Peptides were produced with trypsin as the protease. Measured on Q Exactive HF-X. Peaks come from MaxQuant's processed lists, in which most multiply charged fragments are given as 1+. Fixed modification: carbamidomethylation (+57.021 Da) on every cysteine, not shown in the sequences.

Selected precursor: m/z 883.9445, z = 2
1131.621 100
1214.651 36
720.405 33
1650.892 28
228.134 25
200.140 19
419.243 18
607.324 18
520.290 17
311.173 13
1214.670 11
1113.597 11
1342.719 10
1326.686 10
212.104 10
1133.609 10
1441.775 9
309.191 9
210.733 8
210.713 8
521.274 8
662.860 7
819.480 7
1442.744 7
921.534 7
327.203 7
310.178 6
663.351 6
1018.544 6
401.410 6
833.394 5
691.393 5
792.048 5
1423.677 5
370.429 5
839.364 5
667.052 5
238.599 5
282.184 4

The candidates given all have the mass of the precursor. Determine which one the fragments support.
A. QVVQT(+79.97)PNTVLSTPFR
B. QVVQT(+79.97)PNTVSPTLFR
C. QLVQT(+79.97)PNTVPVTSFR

A (QVVQT(+79.97)PNTVLSTPFR).

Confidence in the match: very high, 98%
Marked peaks: 1131.621 = y10; 1214.651 = y11-H3PO4; 720.405 = y6; 228.134 = b2; 200.140 = a2; 419.243 = y3; 607.324 = y5; 520.290 = y4; 1113.597 = y10-H2O; 1342.719 = y12-H3PO4; 212.104 = internal PN; 1441.775 = y13-H3PO4; 309.191 = b3-H2O; 819.480 = y7; 327.203 = b3; 310.178 = b3-NH3; 1423.677 = y12-NH3